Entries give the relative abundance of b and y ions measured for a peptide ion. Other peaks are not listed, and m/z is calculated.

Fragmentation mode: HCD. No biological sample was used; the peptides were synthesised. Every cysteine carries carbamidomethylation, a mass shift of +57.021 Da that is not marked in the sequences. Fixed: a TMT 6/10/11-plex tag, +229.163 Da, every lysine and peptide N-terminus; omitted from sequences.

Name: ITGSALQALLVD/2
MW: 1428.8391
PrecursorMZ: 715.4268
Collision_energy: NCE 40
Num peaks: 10
233.113 3 y2
343.254 5 b1
444.302 2 b2
501.323 2 b3
588.355 11 b4
659.393 100 b5
772.477 39 b6
900.535 17 b7
971.572 18 b8
1084.656 3 b9

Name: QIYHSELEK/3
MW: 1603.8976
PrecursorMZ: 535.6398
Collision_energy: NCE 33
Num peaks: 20
309.705 4 y3²⁺
358.229 12 b1
376.276 53 y1
386.221 74 b4²⁺
417.742 1 y5²⁺
429.737 65 b5²⁺
471.313 41 b2
486.272 22 y6²⁺
494.258 82 b6²⁺
505.318 80 y2
550.801 25 b7²⁺
567.803 3 y7²⁺
615.322 15 b8²⁺
618.402 71 y3
624.345 3 y8²⁺
634.376 100 b3
747.445 39 y4
771.435 14 b4
834.477 59 y5
971.536 3 y6

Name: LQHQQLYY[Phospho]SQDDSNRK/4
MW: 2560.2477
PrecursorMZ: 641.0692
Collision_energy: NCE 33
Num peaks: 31
304.690 15 b3²⁺
323.714 2 y3²⁺
343.254 6 b1
367.230 45 y4²⁺
368.719 78 b4²⁺
376.276 8 y1
424.743 47 y5²⁺
432.748 100 b5²⁺
471.313 29 b2
482.256 7 y6²⁺
489.290 42 b6²⁺
528.901 13 y10³⁺
546.286 5 y7²⁺
566.596 10 y11³⁺
570.822 9 b7²⁺
589.802 35 y8²⁺
608.372 57 b3
651.968 4 y13³⁺
692.337 9 b8²⁺
697.655 4 y14³⁺
711.317 45 y9²⁺
733.452 4 y4
735.853 2 b9²⁺
736.430 12 b4
792.848 81 y10²⁺
849.390 53 y11²⁺
857.395 6 b11²⁺
864.489 6 b5
913.420 8 y12²⁺
914.909 5 b12²⁺
977.573 2 b6

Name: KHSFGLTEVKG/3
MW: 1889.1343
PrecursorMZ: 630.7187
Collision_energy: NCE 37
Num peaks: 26
294.218 26 b1²⁺
362.747 49 b2²⁺
406.263 77 b3²⁺
433.297 84 y2
479.797 38 b4²⁺
508.308 100 b5²⁺
532.366 60 y3
564.850 42 b6²⁺
587.428 40 b1
615.374 32 b7²⁺
652.364 8 y10²⁺
661.408 38 y4
679.895 67 b8²⁺
724.487 11 b2
729.429 20 b9²⁺
762.456 59 y5
811.519 8 b3
875.540 12 y6
932.561 32 y7
958.587 5 b4
1015.609 9 b5
1079.630 19 y8
1166.662 13 y9
1229.741 5 b7
1303.721 10 y10
1358.783 6 b8

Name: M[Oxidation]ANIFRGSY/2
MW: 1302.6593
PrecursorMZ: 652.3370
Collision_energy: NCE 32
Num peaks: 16
182.081 51 y1
269.113 27 y2
326.135 11 y3
377.206 25 b1
448.243 7 b2
482.236 10 y4
489.773 45 b6²⁺
518.284 7 b7²⁺
561.800 19 b8²⁺
562.286 29 b3
629.304 24 y5
675.370 55 b4
742.388 18 y6
822.438 20 b5
856.431 33 y7
927.468 100 y8

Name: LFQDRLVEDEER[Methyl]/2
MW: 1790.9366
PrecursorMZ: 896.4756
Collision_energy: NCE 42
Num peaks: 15
189.135 100 y1
318.177 64 y2
343.254 57 b1
447.220 56 y3
490.323 33 b2
530.275 24 y8²⁺
562.247 14 y4
618.381 18 b3
673.369 16 b9²⁺
691.289 5 y5
733.408 43 b4
790.358 6 y6
903.442 8 y7
1345.731 19 b9
1603.817 3 b11

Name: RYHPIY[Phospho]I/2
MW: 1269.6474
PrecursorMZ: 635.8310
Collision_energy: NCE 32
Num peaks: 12
375.132 6 y2
386.271 14 b1
392.227 20 b4²⁺
448.769 100 b5²⁺
488.216 4 y3
549.335 8 b2
570.284 59 b6²⁺
585.268 81 y4
686.394 85 b3
722.327 7 y5
885.391 3 y6
896.530 3 b5

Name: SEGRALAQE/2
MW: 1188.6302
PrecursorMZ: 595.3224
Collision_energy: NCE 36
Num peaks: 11
148.060 11 y1
276.119 25 y2
317.202 28 b1
330.187 47 b4²⁺
365.706 31 b5²⁺
422.248 25 b6²⁺
446.245 47 b2
457.766 53 b7²⁺
521.796 100 b8²⁺
744.400 97 y7
873.442 28 y8